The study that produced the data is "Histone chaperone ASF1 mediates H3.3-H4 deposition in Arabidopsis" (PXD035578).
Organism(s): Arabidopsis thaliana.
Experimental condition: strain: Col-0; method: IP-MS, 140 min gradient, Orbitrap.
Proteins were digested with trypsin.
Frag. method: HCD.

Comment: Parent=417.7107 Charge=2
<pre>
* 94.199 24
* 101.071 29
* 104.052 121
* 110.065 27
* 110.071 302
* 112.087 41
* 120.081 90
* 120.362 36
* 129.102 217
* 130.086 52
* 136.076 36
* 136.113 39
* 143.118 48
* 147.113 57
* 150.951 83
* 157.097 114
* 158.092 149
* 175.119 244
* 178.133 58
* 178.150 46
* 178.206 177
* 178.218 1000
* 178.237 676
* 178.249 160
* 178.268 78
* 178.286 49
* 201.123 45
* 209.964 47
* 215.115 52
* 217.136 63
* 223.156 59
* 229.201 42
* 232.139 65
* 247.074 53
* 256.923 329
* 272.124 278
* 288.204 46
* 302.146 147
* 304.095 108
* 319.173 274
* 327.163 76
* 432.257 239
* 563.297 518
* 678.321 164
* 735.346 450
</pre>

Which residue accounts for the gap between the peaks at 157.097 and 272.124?
A difference of 115.027 is observed; it matches aspartate (D), residue mass 115.027.

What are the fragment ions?
- y1, 175.119
- y2, 232.139
- y3, 319.173
- y4, 432.257
- y5, 563.297
- y6, 678.321
- y7, 735.346
- b2, 157.097
- b3, 272.124
- y1-NH3, 158.092
- y2-NH3, 215.115
- y3-NH3, 302.146
- a2, 129.102
- int IS, 201.123
- int DM, 247.074
- int GDM, 304.095
- immonium M, 104.052
- immonium R-NH3, 112.087

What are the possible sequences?
VGDMISGR
Match confidence: 0.99

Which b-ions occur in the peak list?
b2 and b3.